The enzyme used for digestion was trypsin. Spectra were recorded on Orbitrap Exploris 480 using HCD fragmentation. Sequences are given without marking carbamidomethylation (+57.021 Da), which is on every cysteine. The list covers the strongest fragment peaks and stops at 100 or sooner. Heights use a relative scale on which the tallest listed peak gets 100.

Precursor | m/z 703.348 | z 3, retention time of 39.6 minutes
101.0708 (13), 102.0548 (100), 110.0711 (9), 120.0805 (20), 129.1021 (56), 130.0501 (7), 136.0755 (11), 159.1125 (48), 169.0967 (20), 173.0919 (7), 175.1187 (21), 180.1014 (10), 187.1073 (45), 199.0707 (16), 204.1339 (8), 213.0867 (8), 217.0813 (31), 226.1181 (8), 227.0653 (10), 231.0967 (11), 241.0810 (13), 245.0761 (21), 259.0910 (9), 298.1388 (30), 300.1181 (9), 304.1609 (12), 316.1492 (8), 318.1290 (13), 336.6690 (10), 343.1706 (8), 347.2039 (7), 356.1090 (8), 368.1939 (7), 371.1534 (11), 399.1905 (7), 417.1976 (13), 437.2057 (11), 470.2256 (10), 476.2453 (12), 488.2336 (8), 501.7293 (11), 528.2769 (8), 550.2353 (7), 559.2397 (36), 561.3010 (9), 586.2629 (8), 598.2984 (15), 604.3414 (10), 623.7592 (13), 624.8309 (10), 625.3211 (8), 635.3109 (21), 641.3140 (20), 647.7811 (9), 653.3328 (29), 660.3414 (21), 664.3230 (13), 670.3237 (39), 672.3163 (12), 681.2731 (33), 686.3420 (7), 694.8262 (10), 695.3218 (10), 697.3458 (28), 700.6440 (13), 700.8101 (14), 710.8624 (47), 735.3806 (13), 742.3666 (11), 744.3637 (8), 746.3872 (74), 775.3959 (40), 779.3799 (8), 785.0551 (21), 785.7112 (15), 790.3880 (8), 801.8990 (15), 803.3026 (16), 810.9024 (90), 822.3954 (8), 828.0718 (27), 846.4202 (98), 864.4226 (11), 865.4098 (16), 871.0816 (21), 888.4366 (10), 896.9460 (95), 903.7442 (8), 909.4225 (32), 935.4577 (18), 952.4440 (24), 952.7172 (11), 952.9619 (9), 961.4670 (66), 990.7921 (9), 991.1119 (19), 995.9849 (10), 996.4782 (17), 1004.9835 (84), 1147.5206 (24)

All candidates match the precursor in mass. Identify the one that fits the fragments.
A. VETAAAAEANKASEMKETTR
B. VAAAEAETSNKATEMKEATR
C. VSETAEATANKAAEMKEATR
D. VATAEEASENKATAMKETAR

VSETAEATANKAAEMKEATR (C). b and y ion matches: 4 for A, 8 for B, 20 for C and 8 for D.

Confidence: 99%
Matched peaks: 102.0548 [imm. E] | 159.1125 [a2] | 169.0967 [b2-H2O] | 173.0919 [int. TA] | 175.1187 [y1] | 187.1073 [b2] | 199.0707 [int. SE-H2O] | 213.0867 [int. ET-H2O] | 217.0813 [int. SE] | 231.0967 [int. ET] | 298.1388 [b3-H2O] | 300.1181 [int. SET-H2O] | 316.1492 [b3] | 318.1290 [int. SET] | 347.2039 [y3] | 368.1939 [y6^2] | 399.1905 [b4-H2O] | 417.1976 [b4] | 470.2256 [b5-H2O] | 476.2453 [y4] | 488.2336 [b5] | 598.2984 [y17^3] | 604.3414 [y5] | 641.3140 [y18^3] | 660.3414 [y12^2] | 670.3237 [y19^3] | 697.3458 [parent-H2O^3] | 710.8624 [y13^2] | 735.3806 [y6] | 746.3872 [y14^2] | 801.8990 [y15-H2O^2] | 810.9024 [y15^2] | 846.4202 [y16^2] | 864.4226 [y7] | 888.4366 [y17-NH3^2] | 896.9460 [y17^2] | 935.4577 [y8] | 952.9619 [y18-NH3^2] | 961.4670 [y18^2] | 995.9849 [y19-H2O^2] | 996.4782 [y19-NH3^2] | 1004.9835 [y19^2]